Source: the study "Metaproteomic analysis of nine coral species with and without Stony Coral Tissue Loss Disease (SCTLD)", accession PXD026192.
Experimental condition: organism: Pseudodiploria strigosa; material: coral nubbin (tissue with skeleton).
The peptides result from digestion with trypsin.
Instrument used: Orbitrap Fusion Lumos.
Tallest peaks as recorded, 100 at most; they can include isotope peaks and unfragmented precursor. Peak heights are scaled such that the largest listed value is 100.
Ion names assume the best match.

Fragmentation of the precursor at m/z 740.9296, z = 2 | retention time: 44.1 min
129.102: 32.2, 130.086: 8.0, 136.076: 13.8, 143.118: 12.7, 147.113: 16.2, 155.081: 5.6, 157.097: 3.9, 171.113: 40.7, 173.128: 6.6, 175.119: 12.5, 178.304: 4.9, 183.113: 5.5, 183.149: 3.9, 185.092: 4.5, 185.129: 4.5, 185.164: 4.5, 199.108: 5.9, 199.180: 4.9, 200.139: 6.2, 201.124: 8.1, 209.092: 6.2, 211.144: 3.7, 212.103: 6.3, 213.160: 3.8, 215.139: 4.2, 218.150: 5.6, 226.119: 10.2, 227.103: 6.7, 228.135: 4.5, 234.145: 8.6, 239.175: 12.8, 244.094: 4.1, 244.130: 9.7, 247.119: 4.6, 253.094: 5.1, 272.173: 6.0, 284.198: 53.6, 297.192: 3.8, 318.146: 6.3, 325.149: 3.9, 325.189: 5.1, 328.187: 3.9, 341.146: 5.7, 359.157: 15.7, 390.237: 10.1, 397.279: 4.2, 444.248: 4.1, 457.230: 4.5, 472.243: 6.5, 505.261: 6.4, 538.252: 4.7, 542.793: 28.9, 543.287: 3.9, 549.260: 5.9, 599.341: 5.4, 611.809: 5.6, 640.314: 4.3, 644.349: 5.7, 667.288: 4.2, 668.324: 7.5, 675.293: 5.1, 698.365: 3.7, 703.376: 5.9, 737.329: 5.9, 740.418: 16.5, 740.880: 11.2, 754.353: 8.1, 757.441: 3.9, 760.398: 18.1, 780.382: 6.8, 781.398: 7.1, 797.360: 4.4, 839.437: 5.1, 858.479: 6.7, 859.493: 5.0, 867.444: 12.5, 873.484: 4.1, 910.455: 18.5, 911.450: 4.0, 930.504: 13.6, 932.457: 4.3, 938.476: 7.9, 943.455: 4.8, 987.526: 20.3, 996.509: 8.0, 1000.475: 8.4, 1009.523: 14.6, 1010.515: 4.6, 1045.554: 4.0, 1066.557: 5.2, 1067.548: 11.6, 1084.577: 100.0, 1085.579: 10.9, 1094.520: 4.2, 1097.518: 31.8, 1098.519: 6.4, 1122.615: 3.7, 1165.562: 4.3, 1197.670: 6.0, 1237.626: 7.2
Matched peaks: 129.102 [y1-H2O] | 130.086 [y1-NH3] | 143.118 [a2] | 147.113 [y1] | 155.081 [internal-PG] | 171.113 [b2] | 183.149 [internal-LP-CO] | 185.129 [internal-LA] | 185.164 [internal-VI-CO] | 200.139 [y2-H2O] | 201.124 [y2-NH3] | 211.144 [internal-LP] | 212.103 [internal-PGG] | 213.160 [internal-VI] | 218.150 [y2] | 228.135 [internal-NL] | 284.198 [b3] | 325.189 [internal-LPGG] | 397.279 [b4] | 542.793 [y12^2+] | 703.376 [y7] | 760.398 [y8] | 873.484 [y9] | 930.504 [y10] | 987.526 [y11] | 1067.548 [y12-NH3] | 1084.577 [y12] | 1085.579 [y12 isotope] | 1197.670 [y13]
Rank 1: AVILPGGLGGSNNLAK (0.99)
Modifications: none; Formula: C65H113N19O20; Precursor mass error: +2.5 ppm; Bond coverage: 10 of 15